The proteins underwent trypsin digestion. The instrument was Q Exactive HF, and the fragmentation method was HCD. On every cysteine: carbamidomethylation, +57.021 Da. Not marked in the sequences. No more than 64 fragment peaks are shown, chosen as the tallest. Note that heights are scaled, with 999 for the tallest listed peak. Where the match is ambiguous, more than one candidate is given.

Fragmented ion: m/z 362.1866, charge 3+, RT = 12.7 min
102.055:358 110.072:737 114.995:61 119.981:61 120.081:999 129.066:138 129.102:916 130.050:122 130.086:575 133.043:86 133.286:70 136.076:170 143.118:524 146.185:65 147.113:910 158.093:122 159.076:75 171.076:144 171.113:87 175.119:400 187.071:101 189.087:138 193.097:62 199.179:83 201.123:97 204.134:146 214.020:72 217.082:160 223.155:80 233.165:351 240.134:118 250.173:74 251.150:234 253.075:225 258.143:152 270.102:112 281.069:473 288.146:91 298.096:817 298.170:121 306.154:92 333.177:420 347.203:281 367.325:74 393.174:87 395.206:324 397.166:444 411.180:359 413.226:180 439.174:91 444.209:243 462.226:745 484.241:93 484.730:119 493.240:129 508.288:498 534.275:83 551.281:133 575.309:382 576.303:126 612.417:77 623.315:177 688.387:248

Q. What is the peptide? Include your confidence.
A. VCHLLEGEK (confident, 99%)

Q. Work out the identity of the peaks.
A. 147.113 -> y_1 +K; 333.177 -> y_3 +GE; 575.309 -> y_5 +LE; 688.387 -> y_6 +L; 413.226 -> y_7++ +H; 493.240 -> y_8++ +C; 397.166 -> b_3 +VCH; 129.102 -> y_1-H2O; 130.086 -> y_1-NH3; 258.143 -> y_2-H2O; 444.209 -> y_4-H2O; 484.241 -> y_8-H2O++; 484.730 -> y_8-NH3++; 411.180 -> int CHL; 102.055 -> imm E; 110.072 -> imm H; 133.043 -> imm C(cam)

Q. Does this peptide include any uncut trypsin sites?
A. No missed sites.

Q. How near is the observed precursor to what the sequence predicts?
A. -0.3 ppm, based on a calculated m/z of 362.1867.

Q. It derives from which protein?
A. Insulin receptor (INSR, P06213), residues 338 to 346.